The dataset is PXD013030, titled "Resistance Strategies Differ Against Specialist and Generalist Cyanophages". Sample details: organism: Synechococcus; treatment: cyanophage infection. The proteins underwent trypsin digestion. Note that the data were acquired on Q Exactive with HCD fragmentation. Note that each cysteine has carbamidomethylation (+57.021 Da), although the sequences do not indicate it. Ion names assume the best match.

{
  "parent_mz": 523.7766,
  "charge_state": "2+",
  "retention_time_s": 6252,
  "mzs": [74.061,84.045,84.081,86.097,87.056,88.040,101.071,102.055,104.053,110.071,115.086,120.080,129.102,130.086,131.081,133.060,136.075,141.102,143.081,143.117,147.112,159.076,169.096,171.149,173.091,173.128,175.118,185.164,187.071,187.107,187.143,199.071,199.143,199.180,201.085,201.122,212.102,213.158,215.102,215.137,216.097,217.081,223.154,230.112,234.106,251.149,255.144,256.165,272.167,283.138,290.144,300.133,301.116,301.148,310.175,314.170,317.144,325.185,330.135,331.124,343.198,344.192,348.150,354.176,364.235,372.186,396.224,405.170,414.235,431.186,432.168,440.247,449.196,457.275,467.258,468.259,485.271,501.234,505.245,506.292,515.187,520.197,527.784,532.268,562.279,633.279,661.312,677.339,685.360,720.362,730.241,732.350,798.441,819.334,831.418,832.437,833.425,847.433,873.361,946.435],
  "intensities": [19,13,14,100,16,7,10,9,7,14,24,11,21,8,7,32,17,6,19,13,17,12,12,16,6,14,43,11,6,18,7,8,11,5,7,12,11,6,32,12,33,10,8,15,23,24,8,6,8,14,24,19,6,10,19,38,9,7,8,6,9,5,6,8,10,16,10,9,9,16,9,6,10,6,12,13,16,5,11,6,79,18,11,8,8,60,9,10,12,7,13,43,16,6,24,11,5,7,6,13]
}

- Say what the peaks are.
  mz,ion
74.06,immonium T
86.10,immonium L/I
87.06,immonium N
115.09,a2
133.06,y1
143.08,b2
212.10,b3-H2O
216.10,y2-H2O
217.08,y2-NH3
230.11,b3
234.11,y2
256.17,internal AAL
283.14,b4-H2O
301.15,b4
317.14,internal TNT
330.14,y3-H2O
331.12,y3-NH3
343.20,internal SAAL
344.19,a5
348.15,y3
354.18,b5-H2O
372.19,b5
431.19,y4-H2O
432.17,y4-NH3
449.20,y4
457.28,a6
467.26,b6-H2O
485.27,b6
562.28,y5

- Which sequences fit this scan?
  {"AASAALITNTN": "99%"}

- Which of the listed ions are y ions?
  y1, y2, y3, y4 and y5.

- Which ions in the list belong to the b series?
  b2, b3, b4, b5 and b6.

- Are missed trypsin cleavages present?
  No missed sites.

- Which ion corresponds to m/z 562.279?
  m/z 562.279: y5, the last 5 residues (ITNTN), charge 1+.